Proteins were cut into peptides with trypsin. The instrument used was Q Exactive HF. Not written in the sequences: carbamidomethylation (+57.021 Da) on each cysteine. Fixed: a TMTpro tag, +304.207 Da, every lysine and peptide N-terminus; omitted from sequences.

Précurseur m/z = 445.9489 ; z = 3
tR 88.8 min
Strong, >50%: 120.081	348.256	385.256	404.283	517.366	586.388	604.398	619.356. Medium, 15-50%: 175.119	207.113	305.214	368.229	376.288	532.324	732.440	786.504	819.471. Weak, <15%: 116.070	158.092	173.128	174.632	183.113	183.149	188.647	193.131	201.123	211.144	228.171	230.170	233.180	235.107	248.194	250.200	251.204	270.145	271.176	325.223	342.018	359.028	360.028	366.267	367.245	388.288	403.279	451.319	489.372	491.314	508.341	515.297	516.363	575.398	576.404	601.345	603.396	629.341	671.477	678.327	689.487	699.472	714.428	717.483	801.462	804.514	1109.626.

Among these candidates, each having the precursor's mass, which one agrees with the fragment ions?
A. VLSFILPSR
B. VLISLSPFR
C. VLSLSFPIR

Answer: C

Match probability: 0.99
What each peak is: 175.119 y1, 385.256 y3, 193.131 y3^2, 532.324 y4, 619.356 y5, 732.440 y6, 819.471 y7, 404.283 b1, 517.366 b2, 604.398 b3, 717.483 b4, 804.514 b5, 158.092 y1-NH3, 271.176 y2-NH3, 367.245 y3-H2O, 368.229 y3-NH3, 515.297 y4-NH3, 601.345 y5-H2O, 714.428 y6-H2O, 801.462 y7-H2O, 586.388 b3-H2O, 699.472 b4-H2O, 786.504 b5-H2O, 376.288 a1, 489.372 a2, 576.404 a3, 689.487 a4, 173.128 LS-CO internal, 183.113 LS-H2O internal, 183.149 PI-CO internal, 201.123 LS internal, 207.113 SF-CO internal, 211.144 PI internal, 235.107 SF internal, 120.081 imm(F), 305.214 tag ion